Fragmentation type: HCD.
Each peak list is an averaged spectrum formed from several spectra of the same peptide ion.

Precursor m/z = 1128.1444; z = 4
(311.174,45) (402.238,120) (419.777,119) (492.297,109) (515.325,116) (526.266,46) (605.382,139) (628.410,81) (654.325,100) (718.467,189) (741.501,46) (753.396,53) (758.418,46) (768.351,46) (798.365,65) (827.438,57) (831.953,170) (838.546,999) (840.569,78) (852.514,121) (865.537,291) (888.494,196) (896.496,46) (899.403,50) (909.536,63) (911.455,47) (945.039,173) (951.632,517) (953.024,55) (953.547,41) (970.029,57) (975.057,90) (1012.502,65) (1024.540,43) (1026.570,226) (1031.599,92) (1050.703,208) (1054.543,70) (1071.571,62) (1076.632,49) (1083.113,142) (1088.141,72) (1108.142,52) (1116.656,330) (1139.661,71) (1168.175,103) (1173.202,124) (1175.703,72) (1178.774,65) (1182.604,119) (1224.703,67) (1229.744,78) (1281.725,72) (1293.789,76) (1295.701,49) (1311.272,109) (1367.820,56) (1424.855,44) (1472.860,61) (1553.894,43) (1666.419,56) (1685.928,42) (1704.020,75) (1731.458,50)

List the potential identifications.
{"IAHGIIIFPGGVGTAEELLYLLGILMNPANKDQVLPLILTGPK": "confident"}

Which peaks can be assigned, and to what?
int. PGGV 311.174; y4+ 402.238; y8++ 419.777; b5+ 492.297; y5+ 515.325; int. PANKD 526.266; b6+ 605.382; y6+ 628.410; int. PANKDQ 654.325; b7+ 718.467; b17++ 831.953; y8+ 838.546; y16++ 852.514; b8+ 865.537; b18++ 888.494; y17++ 909.536; b19++ 945.039; y9+ 951.632; y18++ 975.057; b20++ 1026.570; y19++ 1031.599; y10+ 1050.703; b11+ 1076.632; b21++ 1083.113; y20++ 1088.141; y21-NH3++ 1108.142; y21++ 1116.656; b22++ 1139.661; b23++ 1168.175; y22++ 1173.202; b12+ 1175.703; b24++ 1224.703; y23++ 1229.744; y12+ 1293.789; y24++ 1311.272; y25++ 1367.820; b32++ 1666.419; y16+ 1704.020

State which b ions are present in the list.
b5, b6, b7, b8, b11, b12, b17, b18, b19, b20, b21, b22, b23, b24 and b32.

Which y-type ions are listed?
y4, y5, y6, y8, y9, y10, y12, y16, y17, y18, y19, y20, y21, y22, y23, y24 and y25.

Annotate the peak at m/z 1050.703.
That's y10+ at m/z 1050.703, in other words the last 10 residues (VLPLILTGPK), charge 1+.